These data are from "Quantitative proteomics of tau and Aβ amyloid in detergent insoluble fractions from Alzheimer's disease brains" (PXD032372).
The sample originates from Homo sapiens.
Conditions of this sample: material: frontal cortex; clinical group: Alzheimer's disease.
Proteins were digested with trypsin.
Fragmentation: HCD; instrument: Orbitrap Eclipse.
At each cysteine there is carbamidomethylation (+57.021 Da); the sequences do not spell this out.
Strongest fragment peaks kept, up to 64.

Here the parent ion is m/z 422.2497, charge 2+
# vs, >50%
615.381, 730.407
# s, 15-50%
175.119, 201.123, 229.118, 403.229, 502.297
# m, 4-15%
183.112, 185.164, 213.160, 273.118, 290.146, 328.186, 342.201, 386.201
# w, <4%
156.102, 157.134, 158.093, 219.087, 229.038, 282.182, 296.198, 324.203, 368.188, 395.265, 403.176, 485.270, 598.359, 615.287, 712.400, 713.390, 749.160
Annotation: {"158.093": "y1-NH3", "175.119": "y1", "185.164": "LV-CO internal", "201.123": "a2", "213.160": "LV internal", "229.118": "b2", "273.118": "y2-NH3", "290.146": "y2", "328.186": "DLV internal", "342.201": "b3", "386.201": "y3-NH3", "403.229": "y3", "485.270": "y4-NH3", "502.297": "y4", "598.359": "y5-NH3", "615.381": "y5", "712.400": "y6-H2O", "730.407": "y6"}
Candidates:
1) IDLVLDR | 99%
Explained intensity: 92%
Bond coverage: 6 of 6
Neutral mass: 842.485 Da
Peptide ends: one end was not made by the enzyme
Order not shown by the fragments: none